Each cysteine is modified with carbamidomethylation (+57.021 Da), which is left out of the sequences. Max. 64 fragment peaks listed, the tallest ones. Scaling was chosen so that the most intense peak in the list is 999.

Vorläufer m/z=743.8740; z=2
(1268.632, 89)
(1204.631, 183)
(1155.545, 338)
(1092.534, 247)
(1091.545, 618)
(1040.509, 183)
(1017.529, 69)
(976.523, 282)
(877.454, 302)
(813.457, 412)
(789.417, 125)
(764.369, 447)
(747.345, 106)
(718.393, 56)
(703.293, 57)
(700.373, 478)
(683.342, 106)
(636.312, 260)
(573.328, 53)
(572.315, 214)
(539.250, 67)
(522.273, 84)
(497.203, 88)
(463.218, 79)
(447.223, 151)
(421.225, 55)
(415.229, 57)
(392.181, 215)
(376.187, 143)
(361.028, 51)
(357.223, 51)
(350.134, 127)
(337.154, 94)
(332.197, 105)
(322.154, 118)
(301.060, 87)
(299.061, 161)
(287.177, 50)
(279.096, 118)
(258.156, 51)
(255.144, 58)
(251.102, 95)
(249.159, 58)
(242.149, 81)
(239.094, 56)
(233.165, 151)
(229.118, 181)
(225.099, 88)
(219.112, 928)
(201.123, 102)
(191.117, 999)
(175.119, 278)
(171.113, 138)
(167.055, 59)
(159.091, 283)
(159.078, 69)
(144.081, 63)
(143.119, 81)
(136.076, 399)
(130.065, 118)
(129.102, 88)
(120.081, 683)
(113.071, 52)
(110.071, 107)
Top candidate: AFIDYLQNTVM[Oxidation]R
P(correct): 90%
Could also be: AFIDYIQNTVM[Oxidation]R - 10%
Mods: oxidation on M11
Intensity explained: 75%
Neutral mass: 1485.733 Da
Assignments under the best match:
- Imm-F, 120.081
- Imm-Y, 136.076
- y1, 175.119
- a2, 191.117
- internal TV, 201.123
- b2, 219.112
- internal ID, 229.118
- internal LQ, 242.149
- internal DY-CO, 251.102
- y2-CH4SO, 258.156
- internal DY, 279.096
- y2, 322.154
- b3, 332.197
- y3-CH4SO, 357.223
- internal FID, 376.187
- internal IDY, 392.181
- y3, 421.225
- b4, 447.223
- y4, 522.273
- internal FIDY, 539.250
- y5-CH4SO, 572.315
- y5, 636.312
- y6-CH4SO, 700.373
- y6-NH3, 747.345
- y6, 764.369
- y7-CH4SO, 813.457
- y7, 877.454
- y8-CH4SO, 976.523
- y8, 1040.509
- y9-CH4SO, 1091.545
- y9, 1155.545
- y10-CH4SO, 1204.631
- y10, 1268.632

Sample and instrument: The proteins underwent trypsin digestion. How were the spectra acquired? On Q Exactive, using HCD.